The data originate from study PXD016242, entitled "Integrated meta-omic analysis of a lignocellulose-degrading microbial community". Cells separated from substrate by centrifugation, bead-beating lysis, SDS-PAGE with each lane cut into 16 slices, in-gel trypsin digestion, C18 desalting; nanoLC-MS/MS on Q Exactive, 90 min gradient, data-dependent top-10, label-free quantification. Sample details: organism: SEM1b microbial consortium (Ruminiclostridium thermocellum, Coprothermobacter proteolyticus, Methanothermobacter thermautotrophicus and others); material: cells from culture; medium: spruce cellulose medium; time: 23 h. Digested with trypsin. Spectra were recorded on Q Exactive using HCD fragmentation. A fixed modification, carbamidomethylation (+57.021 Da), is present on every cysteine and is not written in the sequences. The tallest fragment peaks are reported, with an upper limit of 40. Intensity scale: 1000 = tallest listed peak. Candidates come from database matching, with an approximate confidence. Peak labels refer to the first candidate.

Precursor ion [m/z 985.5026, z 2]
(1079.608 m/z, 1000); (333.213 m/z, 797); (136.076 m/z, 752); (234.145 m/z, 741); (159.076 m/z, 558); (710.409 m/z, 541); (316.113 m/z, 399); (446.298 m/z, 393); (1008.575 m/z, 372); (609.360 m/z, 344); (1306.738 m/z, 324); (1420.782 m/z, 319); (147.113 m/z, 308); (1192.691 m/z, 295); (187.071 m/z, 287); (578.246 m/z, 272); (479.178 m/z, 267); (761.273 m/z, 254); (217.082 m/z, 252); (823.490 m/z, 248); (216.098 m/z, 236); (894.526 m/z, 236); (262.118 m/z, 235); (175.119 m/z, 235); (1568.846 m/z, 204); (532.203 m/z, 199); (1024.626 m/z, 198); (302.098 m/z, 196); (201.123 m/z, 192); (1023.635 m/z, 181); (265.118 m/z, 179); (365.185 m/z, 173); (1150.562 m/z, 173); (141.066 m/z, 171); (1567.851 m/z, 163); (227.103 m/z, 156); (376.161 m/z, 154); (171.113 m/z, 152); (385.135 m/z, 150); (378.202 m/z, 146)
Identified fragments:
136.076  Imm-Y
147.113  y1
159.076  N(deam)A-CO internal
187.071  N(deam)A internal
217.082  b2
234.145  y2
262.118  FN internal
265.118  TY internal
302.098  DN(deam)A internal
333.213  y3
376.161  FNN internal
378.202  ITY internal
385.135  b4-H2O
446.298  y4
532.203  b5-H2O
609.360  y5
710.409  y6
761.273  b7-NH3
823.490  y7
894.526  y8
1008.575  y9
1079.608  y10
1192.691  y11
1306.738  y12
1420.782  y13
1567.851  y14
1568.846  y14 iso1
First choice: TDN(deam)AFNNIANAITYIVSK
Est. probability: 0.95
Not ruled out: none in contention
PTMs: deamidation on N3 | Theoretical neutral mass: 1968.9793 Da | Error: +5.8 ppm | Matched intensity: 77% | Backbone bonds with an ion: 15 of 17 | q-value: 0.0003 | Observed mass: 1968.991 Da | Residues whose order the peaks leave open: T1-D2, N3-A4